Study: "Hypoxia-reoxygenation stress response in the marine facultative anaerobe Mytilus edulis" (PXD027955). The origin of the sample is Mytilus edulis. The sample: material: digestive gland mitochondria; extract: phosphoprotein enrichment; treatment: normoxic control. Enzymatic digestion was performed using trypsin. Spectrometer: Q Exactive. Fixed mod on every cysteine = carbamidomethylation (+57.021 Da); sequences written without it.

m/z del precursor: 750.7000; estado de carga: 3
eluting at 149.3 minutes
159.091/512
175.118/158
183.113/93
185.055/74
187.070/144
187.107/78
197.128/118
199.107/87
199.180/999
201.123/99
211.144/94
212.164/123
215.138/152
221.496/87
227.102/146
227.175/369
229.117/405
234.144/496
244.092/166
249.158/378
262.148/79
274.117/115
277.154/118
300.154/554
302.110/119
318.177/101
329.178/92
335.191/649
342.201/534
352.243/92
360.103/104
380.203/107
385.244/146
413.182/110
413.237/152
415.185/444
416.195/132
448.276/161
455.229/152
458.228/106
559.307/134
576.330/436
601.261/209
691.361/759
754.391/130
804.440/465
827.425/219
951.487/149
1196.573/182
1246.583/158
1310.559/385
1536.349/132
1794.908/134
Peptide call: LIDALDWLDDEM(ox)LDQITSK
Estimated probability: 99%
Runners-up: none
Formula: C98H156N22O36S; Error: +0.4 ppm; Intensity explained: 69%; Observed mass: 2249.078 Da
Marked peaks: 159.091: imm. W, 187.070: internal DA, 197.128: internal IT-H2O, 199.180: a(2), 201.123: internal ID-CO, 215.138: internal IT, 227.175: b(2), 229.117: internal ID, 234.144: y(2), 244.092: internal DQ, 274.117: internal DW-CO, 300.154: internal IDA, 302.110: internal DW, 335.191: y(3), 342.201: b(3), 360.103: internal DDE, 385.244: a(4), 413.237: b(4), 448.276: y(4), 559.307: y(5)-NH3, 576.330: y(5), 691.361: y(6), 804.440: y(7), 827.425: b(7), 951.487: y(8), 1310.559: y(11)